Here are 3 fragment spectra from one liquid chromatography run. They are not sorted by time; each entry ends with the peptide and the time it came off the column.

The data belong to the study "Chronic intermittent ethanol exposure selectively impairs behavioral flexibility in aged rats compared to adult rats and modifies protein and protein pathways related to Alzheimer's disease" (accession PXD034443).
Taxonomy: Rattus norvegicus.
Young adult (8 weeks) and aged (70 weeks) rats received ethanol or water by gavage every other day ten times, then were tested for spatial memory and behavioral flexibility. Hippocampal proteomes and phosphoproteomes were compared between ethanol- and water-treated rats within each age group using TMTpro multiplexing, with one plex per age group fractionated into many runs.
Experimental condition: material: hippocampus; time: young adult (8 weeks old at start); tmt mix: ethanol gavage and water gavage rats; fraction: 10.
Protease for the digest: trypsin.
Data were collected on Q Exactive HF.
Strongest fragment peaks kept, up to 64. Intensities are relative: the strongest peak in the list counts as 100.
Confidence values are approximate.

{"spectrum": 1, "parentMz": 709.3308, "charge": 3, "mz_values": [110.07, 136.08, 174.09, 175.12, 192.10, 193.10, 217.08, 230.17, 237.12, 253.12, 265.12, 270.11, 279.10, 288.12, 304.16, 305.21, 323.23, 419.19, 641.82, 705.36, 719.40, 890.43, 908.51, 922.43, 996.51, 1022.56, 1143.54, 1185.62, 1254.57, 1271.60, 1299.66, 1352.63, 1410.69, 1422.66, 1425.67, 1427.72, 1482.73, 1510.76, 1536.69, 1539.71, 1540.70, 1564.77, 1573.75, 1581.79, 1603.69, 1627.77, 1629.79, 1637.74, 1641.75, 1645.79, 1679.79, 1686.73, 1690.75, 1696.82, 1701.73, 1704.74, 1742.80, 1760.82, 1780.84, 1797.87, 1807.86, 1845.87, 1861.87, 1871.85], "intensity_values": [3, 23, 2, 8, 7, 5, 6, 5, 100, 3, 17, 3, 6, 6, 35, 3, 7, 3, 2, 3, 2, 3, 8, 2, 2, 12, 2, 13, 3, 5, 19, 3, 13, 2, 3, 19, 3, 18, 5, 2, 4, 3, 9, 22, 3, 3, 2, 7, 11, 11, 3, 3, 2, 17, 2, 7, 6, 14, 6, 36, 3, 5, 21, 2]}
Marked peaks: 175.12 y_1+ +R | 304.16 y_2+ +E | 419.19 y_3+ +D | 908.51 y_5+ +GK(+304.21) | 1022.56 y_6+ +N | 1185.62 y_7+ +Y | 1299.66 y_8+ +N | 1427.72 y_9+ +Q | 1645.79 y_11+ +AM(+15.99) | 1760.82 y_12+ +D | 1861.87 y_13+ +T | 265.12 b_2+ +TY | 641.82 y_8-NH3++ | 1410.69 y_9-NH3+ | 705.36 y_9-H2O++ | 1510.76 y_10-CH4SO+ | 1581.79 y_11-CH4SO+ | 1627.77 y_11-H2O+ | 1696.82 y_12-CH4SO+ | 1742.80 y_12-H2O+ | 1797.87 y_13-CH4SO+ | 922.43 y_13-H2O++ | 237.12 a_2+ | 217.08 internal TD | 270.11 internal TDA-H2O | 288.12 internal TDA | 719.40 internal NGK(+304.21)D | 136.08 Y immonium | 305.21 tag ion
Candidates, best first:
  TYTDAM(+15.99)QNYNGK(+304.21)DER [confident]
Eluted at 35.8 min

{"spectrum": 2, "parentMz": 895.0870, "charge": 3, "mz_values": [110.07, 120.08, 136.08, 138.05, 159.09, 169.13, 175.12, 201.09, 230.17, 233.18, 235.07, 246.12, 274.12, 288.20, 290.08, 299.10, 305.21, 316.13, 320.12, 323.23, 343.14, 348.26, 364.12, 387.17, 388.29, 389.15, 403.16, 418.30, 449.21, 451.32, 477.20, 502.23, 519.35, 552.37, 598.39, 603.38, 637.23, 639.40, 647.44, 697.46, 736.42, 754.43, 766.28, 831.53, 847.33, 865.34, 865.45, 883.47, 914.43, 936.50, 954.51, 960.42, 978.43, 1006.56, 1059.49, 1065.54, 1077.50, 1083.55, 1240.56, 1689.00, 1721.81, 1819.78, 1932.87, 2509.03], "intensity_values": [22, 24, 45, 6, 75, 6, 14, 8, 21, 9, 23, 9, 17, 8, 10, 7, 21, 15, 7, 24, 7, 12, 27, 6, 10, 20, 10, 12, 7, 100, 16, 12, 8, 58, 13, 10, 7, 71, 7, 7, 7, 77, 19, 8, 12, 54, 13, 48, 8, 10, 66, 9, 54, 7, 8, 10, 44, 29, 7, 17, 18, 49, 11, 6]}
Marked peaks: 451.32 y_1+ +K(+304.21) | 552.37 y_2+ +T | 639.40 y_3+ +S | 754.43 y_4+ +D | 883.47 y_5+ +E | 954.51 y_6+ +A | 1083.55 y_7+ +E | 235.07 b_2+ +M(+15.99)S | 364.12 b_3+ +E | 477.20 b_4+ +I | 637.23 b_5+ +C(+57.02) | 766.28 b_6+ +E | 865.34 b_7+ +V | 978.43 b_8+ +L | 1077.50 b_9+ +V | 1240.56 b_10+ +Y | 736.42 y_4-H2O+ | 865.45 y_5-H2O+ | 936.50 y_6-H2O+ | 1065.54 y_7-H2O+ | 847.33 b_7-H2O+ | 914.43 b_8-CH4SO+ | 960.42 b_8-H2O+ | 1059.49 b_9-H2O+ | 449.21 a_4+ | 201.09 internal EA | 246.12 internal SW-CO | 274.12 internal SW | 290.08 internal C(+57.02)E | 316.13 internal WE | 387.17 internal WEA | 389.15 internal C(+57.02)EV | 403.16 internal EIC(+57.02) | 502.23 internal IC(+57.02)EV | 136.08 Y immonium | 159.09 W immonium | 305.21 tag ion
Candidates, best first:
  M(+15.99)SEIC(+57.02)EVLVYSSWEAEDSTK(+304.21) [confident]
Eluted at 88.0 min

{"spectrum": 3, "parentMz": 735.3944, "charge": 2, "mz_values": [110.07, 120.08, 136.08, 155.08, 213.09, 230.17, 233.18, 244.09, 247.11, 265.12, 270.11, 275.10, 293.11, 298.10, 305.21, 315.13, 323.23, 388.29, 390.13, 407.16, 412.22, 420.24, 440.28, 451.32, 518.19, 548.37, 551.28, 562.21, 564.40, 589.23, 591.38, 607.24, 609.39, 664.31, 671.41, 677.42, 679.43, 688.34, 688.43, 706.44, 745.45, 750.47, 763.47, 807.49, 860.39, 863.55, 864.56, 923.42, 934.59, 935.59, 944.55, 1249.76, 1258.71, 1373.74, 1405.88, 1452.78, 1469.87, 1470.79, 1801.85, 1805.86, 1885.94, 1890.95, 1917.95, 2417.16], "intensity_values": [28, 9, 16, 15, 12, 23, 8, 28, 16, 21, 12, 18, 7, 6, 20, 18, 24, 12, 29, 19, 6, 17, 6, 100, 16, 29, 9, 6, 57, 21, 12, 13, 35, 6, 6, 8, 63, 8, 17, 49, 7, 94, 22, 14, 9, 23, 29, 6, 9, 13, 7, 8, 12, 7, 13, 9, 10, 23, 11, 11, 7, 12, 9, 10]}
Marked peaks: 451.32 y_1+ +K(+304.21) | 564.40 y_2+ +L | 679.43 y_3+ +D | 750.47 y_4+ +A | 863.55 y_5+ +L | 934.59 y_6+ +A | 293.11 b_2+ +EY | 607.24 b_5+ +DQA | 275.10 b_2-H2O+ | 390.13 b_3-H2O+ | 518.19 b_4-H2O+ | 589.23 b_5-H2O+ | 265.12 a_2+ | 244.09 internal DQ | 315.13 internal DQA | 407.16 internal YDQ | 136.08 Y immonium | 305.21 tag ion
Candidates, best first:
  EYDQALADLK(+304.21) [confident]
Eluted at 64.5 min